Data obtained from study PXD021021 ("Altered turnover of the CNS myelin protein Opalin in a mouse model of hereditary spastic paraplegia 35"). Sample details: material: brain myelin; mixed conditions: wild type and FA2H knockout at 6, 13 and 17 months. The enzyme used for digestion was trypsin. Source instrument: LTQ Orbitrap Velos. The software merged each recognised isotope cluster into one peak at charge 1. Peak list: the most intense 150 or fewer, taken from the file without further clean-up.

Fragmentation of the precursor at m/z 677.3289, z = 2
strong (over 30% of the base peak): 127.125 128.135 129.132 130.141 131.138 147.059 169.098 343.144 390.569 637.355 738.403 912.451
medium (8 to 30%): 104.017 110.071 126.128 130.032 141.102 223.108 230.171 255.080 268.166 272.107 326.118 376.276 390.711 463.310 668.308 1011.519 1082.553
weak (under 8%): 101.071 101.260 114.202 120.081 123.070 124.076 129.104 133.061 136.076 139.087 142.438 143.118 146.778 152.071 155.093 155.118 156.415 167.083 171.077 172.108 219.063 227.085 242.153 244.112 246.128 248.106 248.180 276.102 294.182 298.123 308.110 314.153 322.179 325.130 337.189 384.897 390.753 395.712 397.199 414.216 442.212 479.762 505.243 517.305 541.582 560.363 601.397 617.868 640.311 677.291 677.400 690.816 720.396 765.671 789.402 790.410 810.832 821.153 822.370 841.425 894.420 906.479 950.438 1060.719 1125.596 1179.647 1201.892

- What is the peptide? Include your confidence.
  C(+71.04)PAVC(+71.04)TC(+71.04)SK(+229.16)
Estimated confidence: 0.99
Next best: none

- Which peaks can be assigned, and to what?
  {"126.128": "tag reporter", "127.125": "tag reporter", "128.135": "tag reporter", "129.132": "tag reporter", "130.141": "tag reporter", "131.138": "tag reporter", "141.102": "int(PA-CO)", "147.059": "a1", "169.098": "int(PA)", "230.171": "whole tag", "244.112": "a2", "248.106": "int(C(+71.04)T-CO)", "268.166": "int(PAV)", "272.107": "b2", "276.102": "int(C(+71.04)T)", "325.130": "b3-H2O", "343.144": "b3", "376.276": "y1", "414.216": "a4", "442.212": "b4", "463.310": "y2", "637.355": "y3", "720.396": "y4-H2O", "738.403": "y4", "912.451": "y5", "1011.519": "y6", "1082.553": "y7"}